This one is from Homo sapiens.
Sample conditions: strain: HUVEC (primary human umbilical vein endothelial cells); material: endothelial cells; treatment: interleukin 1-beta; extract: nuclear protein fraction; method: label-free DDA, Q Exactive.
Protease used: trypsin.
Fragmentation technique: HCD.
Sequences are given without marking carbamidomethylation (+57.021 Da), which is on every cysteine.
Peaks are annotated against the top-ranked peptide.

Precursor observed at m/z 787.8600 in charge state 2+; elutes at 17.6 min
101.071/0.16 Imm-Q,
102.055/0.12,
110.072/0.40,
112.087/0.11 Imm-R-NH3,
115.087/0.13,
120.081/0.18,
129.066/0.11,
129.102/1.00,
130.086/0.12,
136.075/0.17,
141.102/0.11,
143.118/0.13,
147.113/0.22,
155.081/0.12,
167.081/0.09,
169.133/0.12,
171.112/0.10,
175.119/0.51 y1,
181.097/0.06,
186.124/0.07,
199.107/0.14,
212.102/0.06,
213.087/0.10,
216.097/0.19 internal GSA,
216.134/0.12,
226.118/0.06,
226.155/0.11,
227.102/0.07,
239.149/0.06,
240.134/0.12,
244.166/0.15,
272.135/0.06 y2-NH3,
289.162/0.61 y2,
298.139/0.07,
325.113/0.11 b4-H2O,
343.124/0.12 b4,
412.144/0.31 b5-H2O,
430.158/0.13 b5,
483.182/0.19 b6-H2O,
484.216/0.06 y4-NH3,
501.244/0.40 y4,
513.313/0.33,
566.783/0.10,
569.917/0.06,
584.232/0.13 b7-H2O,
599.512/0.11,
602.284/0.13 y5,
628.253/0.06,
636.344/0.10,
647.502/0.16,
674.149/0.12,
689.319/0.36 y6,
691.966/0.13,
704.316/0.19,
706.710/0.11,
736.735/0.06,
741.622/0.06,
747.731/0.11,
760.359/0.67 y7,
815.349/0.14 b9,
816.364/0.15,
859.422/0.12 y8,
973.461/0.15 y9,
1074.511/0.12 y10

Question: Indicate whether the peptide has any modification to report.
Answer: Yes. Mods: cyclisation to pyroglutamate on the N-terminus.

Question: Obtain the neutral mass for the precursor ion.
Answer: 1573.705 Da, the result of (m/z minus 1.00728) times 2.

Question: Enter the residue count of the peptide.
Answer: Residue count: 16.

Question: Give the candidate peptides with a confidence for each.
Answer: [-17.0265]-QSSGSATNVASTPDNR
Confidence: very strong, 99%

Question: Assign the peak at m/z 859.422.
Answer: m/z 859.422 is due to y8, that is, the last 8 residues (VASTPDNR), charge 1+.

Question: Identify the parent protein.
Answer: CLIP-associating protein 1 (CLASP1, Q7Z460), residues 645 to 660.